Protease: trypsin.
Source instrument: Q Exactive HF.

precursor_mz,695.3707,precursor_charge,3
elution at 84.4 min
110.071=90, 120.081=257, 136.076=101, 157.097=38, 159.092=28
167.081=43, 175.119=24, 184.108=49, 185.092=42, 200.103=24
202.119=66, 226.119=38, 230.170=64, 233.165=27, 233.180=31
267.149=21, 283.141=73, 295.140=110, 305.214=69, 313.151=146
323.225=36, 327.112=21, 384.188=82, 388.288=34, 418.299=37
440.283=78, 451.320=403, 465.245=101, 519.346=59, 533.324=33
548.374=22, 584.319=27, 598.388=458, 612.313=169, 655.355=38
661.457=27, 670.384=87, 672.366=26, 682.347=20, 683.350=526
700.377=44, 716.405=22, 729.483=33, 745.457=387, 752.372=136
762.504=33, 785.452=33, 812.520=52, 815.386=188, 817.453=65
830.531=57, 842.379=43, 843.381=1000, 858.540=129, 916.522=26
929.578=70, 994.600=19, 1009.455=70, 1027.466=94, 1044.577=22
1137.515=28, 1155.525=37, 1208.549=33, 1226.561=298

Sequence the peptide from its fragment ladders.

A precursor at m/z 695.3707 with charge 3+ means a neutral mass of 2083.090 Da.

y series from the C-terminal end, starting value H2O + H+ (19.018):
y1 451.320: +432.302 = K(+304.21)
y2 598.388: +147.068 = F
y3 745.457: +147.069 = F
y4 858.540: +113.083 = L/I
y5 929.578: +71.038 = A
Step from the last y ion to MH+: 1154.52 = a stretch that the mass alone does not identify

Here is the b series, read from the N-terminus and starting from a proton (1.007):
b1 465.245: +464.238 = C(+57.02) with the terminal +304.21
b2 612.313: +147.068 = F
b3 683.350: +71.037 = A
b4 843.381: +160.031 = C(+57.02)
b6 1027.466: +184.085 = possibly P + S
b7 1155.525: +128.059 = Q
b8 1226.561: +71.036 = A

From these steps alone: (+304.21)-C(+57.02)FAC(+57.02)<gap 184.085>QALFFK(+304.21). Mass does not tell L from I, so L stands for either.

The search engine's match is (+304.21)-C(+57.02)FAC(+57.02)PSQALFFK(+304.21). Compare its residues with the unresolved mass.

PS accounts for the 184.085 gap (calc. 184.085).
Total: 2083.088 Da calculated, 2083.090 Da from the precursor.

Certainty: 0.99
Interpreted peaks: y1 at 451.320; y2 at 598.388; y3 at 745.457; y4 at 858.540; y5 at 929.578; b1 at 465.245; b2 at 612.313; b3 at 683.350; b4 at 843.381; b6 at 1027.466; b7 at 1155.525; b8 at 1226.561; b6-H2O at 1009.455; b7-H2O at 1137.515; b8-H2O at 1208.549; a2 at 584.319; a3 at 655.355; a4 at 815.386; int(PS-CO) at 157.097; int(PS-H2O) at 167.081; int(PS) at 185.092; int(QA) at 200.103; int(PSQ-H2O) at 295.140; int(PSQ) at 313.151; int(PSQA) at 384.188; F immonium at 120.081; whole tag at 305.214